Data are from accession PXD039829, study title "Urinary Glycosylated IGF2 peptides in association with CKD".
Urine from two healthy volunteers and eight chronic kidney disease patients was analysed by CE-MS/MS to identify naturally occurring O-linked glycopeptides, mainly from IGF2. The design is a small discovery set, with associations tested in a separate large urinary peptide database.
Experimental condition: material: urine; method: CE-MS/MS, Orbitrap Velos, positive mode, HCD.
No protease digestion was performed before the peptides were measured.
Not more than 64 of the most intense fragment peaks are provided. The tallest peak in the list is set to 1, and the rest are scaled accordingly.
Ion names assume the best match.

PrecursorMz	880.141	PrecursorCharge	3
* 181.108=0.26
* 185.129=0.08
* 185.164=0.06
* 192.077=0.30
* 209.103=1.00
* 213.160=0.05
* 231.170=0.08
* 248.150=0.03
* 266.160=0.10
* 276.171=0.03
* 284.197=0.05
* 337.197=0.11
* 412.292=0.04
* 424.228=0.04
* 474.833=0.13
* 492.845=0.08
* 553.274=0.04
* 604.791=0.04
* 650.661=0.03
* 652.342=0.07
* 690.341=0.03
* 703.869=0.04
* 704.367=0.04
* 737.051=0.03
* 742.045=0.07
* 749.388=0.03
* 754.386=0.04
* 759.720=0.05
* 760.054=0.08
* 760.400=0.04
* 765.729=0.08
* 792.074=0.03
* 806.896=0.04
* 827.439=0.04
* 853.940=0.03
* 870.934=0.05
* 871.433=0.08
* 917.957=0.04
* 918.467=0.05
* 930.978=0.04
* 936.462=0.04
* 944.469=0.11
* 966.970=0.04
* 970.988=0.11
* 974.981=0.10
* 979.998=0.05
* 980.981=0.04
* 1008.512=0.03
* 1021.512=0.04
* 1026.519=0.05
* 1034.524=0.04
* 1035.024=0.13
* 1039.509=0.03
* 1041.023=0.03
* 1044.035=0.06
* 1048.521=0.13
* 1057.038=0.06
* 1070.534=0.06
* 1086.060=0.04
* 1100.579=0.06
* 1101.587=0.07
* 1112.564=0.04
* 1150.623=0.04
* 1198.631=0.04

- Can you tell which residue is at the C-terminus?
  Leucine or isoleucine, symbol L/I.

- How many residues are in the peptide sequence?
  Residues: 23.

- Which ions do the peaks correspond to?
  231.170 (y2 +VL); 209.103 (b2 +AH); 337.197 (b3 +K); 424.228 (b4 +S); 553.274 (b5 +E); 652.342 (b6 +V); 703.869 (b12^2); 760.400 (b13^2 +L); 917.957 (b16^2 +GEE); 974.981 (b17^2 +N); 1048.521 (b18^2 +F); 1112.564 (b19^2 +K); 213.160 (y2-18); 1101.587 (y10-18); 1039.509 (b18-18^2); 181.108 (a2); 185.129 (internal AL); 266.160 (internal HK); 276.171 (internal FK); 284.197 (internal ALV); 412.292 (internal KALV); 704.367 (b12^2 13C); 918.467 (b16^2 13C)

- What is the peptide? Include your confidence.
  AHKSEVAHRFKDLGEENFKALVL
Est. probability: 99%

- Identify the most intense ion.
  Ion: b2. m/z: 209.103. Corresponds to the first 2 residues (AH), charge 1+.

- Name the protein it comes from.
  Albumin (ALB, P02768), residues 26 to 48.

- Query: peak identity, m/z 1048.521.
  The ion b18^2 gives the peak at m/z 1048.521; it corresponds to the first 18 residues (AHKSEVAHRFKDLGEENF), charge 2+.